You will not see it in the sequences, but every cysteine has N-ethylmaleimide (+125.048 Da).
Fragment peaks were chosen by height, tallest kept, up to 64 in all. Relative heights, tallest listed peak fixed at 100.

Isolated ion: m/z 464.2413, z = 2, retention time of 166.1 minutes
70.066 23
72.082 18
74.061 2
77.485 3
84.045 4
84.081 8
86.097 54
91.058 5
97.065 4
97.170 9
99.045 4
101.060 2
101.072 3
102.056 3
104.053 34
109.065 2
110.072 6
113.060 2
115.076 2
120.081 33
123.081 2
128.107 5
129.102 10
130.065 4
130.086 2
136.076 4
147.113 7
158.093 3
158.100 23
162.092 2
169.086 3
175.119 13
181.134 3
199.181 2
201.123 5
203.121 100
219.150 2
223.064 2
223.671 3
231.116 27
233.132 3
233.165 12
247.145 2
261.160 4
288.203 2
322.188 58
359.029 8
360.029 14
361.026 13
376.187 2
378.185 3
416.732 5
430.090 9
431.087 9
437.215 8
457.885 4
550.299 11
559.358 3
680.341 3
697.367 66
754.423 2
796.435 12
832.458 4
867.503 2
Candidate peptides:
1. MVFLDFR	almost certain
Formula: C44H66N10O10S
Calculated monoisotopic mass: 926.4684 Da
Matched intensity: 66%
Cleavages seen: 6 of 6
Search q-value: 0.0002
Precursor neutral mass: 926.468 Da
Stretches of unproven order: none
Fragment matches:
70.066 23 ?
72.082 18 immonium V
74.061 2 ?
77.485 3 ?
84.045 4 ?
84.081 8 ?
86.097 54 immonium L/I
91.058 5 ?
97.065 4 ?
97.170 9 ?
99.045 4 ?
101.060 2 ?
101.072 3 ?
102.056 3 ?
104.053 34 immonium M
109.065 2 ?
110.072 6 ?
113.060 2 ?
115.076 2 ?
120.081 33 immonium F
123.081 2 ?
128.107 5 ?
129.102 10 ?
130.065 4 ?
130.086 2 ?
136.076 4 ?
147.113 7 ?
158.093 3 y1-NH3+
158.100 23 ?
162.092 2 ?
169.086 3 ?
175.119 13 y1+
181.134 3 ?
199.181 2 ?
201.123 5 ?
203.121 100 a2+
219.150 2 internal-VF-CO
223.064 2 ?
223.671 3 ?
231.116 27 b2+
233.132 3 ?
233.165 12 internal-FL-CO
247.145 2 internal-VF
261.160 4 internal-FL
288.203 2 ?
322.188 58 y2+
359.029 8 ?
360.029 14 ?
361.026 13 ?
376.187 2 internal-FLD
378.185 3 b3+
416.732 5 ?
430.090 9 ?
431.087 9 ?
437.215 8 y3+
457.885 4 ?
550.299 11 y4+
559.358 3 ?
680.341 3 y5-NH3+
697.367 66 y5+
754.423 2 ?
796.435 12 y6+
832.458 4 ?
867.503 2 ?

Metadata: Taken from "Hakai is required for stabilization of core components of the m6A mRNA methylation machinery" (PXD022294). The specimen is from Drosophila melanogaster. Sample conditions: strain: S2R+; material: cells; genotype: control knockdown (lacZ dsRNA). The enzyme used for digestion was trypsin. Spectra from Q Exactive Plus, fragmentation method HCD.